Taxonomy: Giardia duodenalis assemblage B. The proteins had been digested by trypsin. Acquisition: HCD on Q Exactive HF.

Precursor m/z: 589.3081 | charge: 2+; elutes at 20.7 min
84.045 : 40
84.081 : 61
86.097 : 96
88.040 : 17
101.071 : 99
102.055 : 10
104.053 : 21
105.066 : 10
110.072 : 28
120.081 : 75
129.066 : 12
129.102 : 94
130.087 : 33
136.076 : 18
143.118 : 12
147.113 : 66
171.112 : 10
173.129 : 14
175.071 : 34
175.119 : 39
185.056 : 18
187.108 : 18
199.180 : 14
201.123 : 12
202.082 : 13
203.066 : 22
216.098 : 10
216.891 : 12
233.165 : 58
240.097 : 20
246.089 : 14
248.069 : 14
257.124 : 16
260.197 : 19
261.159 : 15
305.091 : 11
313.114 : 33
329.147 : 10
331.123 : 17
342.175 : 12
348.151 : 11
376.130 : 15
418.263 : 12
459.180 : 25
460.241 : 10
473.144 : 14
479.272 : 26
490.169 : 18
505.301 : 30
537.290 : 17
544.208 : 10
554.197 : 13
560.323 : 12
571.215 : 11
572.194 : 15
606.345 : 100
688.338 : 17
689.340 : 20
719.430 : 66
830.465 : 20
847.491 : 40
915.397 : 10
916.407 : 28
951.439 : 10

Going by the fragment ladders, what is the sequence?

Precursor neutral mass is 1176.602 Da (m/z 589.3081, charge state 2+).

We read the y series from the C-terminus, starting from water plus a proton (19.018):
y1 147.113: +128.095 = K
y2 260.197: +113.084 = L/I
y4 418.263: +158.066 = a gap (could be A + S, or G + T, in either order)
y5 505.301: +87.038 = S
y6 606.345: +101.044 = T
y7 719.430: +113.085 = L/I
y8 847.491: +128.061 = Q
Step from the last y ion to MH+: 330.12 = a gap, left open

Stepping through the b ions from the N-terminus, beginning from a proton (1.007):
b2 203.066: +202.059 = a gap (could be A + M, or D + S, in either order)
b3 331.123: +128.057 = Q
b4 459.180: +128.057 = Q

Together the steps give {202.059}QQLTS{158.066}LK, with each open stretch written as its mass. Mass does not tell L from I, so L stands for either.

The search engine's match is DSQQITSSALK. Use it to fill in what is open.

- DS: calculated 202.059, observed 202.059
- SA: calculated 158.069, observed 158.066
Total: 1176.599 Da calculated, 1176.602 Da from the precursor.

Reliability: 0.99
Peak identities: 84.045 Imm-Q-NH3 | 84.081 Imm-K-NH3 | 86.097 Imm-L/I | 88.040 a1 | 101.071 Imm-Q | 129.102 y1-H2O | 130.087 y1-NH3 | 147.113 y1 | 175.071 a2 | 185.056 b2-H2O | 203.066 b2 | 260.197 y2 | 313.114 b3-H2O | 331.123 b3 | 418.263 y4 | 459.180 b4 | 479.272 y9-H2O^2+ | 505.301 y5 | 606.345 y6 | 719.430 y7 | 830.465 y8-NH3 | 847.491 y8